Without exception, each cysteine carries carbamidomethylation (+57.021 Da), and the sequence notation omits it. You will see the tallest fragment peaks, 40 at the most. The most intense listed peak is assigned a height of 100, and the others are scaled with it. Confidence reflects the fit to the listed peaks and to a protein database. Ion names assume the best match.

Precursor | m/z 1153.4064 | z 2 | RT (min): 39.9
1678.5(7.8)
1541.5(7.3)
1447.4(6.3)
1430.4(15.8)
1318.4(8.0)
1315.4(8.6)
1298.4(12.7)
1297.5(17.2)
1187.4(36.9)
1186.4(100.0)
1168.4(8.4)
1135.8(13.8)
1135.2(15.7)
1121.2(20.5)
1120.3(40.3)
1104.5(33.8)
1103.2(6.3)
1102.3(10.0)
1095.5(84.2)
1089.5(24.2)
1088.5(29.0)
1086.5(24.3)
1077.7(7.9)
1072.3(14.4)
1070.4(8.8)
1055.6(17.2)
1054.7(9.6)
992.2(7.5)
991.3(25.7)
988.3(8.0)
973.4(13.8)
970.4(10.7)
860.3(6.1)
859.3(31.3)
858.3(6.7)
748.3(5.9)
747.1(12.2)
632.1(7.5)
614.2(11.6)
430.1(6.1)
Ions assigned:
m/z 430.1: y4-H3PO4
m/z 614.2: b5-H2O
m/z 632.1: b5
m/z 747.1: b6
m/z 748.3: b6 isotope
m/z 858.3: b7-H2O
m/z 859.3: y7
m/z 860.3: y7 isotope
m/z 970.4: y8-H2O
m/z 988.3: y8
m/z 991.3: b8 or y9-H3PO4
m/z 1072.3: y9-NH3
m/z 1088.5: y10-H3PO4
m/z 1102.3: b9-H2O
m/z 1104.5: precursor-H3PO4++
m/z 1120.3: b9
m/z 1121.2: b9 isotope
m/z 1168.4: y10-H2O
m/z 1186.4: y10
m/z 1187.4: y10 isotope
m/z 1315.4: y11
m/z 1318.4: b11
m/z 1430.4: y12
m/z 1447.4: b12
m/z 1541.5: y13-H2O
Proposed peptide: EDEEEDEDEPTETETS[+79.9663]GER
Confidence: 50%
Lower-ranked matches: EDEEEDEDEPTETET[+79.9663]SGER (25%); EDEEEDEDEPTET[+79.9663]ETSGER (20%)
Neutral mass: 2304.798 Da

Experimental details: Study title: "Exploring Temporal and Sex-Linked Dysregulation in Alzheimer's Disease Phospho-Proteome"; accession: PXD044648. Source species: Mus musculus. Sample conditions: material: hippocampus; time: 9 months of age; extract: TiO2-enriched phosphopeptides. The proteins were cleaved with trypsin. The peptide ions were fragmented by CID; the mass spectrometer was LTQ Orbitrap Elite. Fragment tolerance: 0.5 m/z.